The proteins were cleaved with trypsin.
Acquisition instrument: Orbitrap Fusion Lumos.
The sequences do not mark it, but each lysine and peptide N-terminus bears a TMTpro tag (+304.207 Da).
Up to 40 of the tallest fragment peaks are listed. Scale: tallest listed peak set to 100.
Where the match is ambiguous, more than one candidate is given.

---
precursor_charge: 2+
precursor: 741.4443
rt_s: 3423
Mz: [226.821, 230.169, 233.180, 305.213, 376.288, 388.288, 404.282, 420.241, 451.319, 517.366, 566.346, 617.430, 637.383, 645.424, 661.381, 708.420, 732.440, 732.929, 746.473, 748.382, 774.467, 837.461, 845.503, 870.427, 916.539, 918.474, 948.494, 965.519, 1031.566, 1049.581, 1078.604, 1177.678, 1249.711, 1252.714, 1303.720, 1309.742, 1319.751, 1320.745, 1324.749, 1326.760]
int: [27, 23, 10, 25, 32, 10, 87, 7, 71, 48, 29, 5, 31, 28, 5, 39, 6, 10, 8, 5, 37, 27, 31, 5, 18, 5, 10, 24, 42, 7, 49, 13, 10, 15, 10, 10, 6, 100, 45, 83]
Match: VLQEAADK [firm, 99%]
Modifications: only the fixed ones | Error: -0.4 ppm | Matched intensity: 62% | Neutral mass: 1480.874 Da
Annotation: y1 = 451.32 | y2 = 566.35 | y3 = 637.38 | y4 = 708.42 | y5 = 837.46 | y6 = 965.52 | y7 = 1078.60 | b1 = 404.28 | b2 = 517.37 | b3 = 645.42 | b4 = 774.47 | b5 = 845.50 | b6 = 916.54 | b7 = 1031.57 | y6-NH3 = 948.49 | a1 = 376.29 | a3 = 617.43 | a4 = 746.47 | precursor-H2O++ = 732.44 | precursor-NH3++ = 732.93 | intact tag = 305.21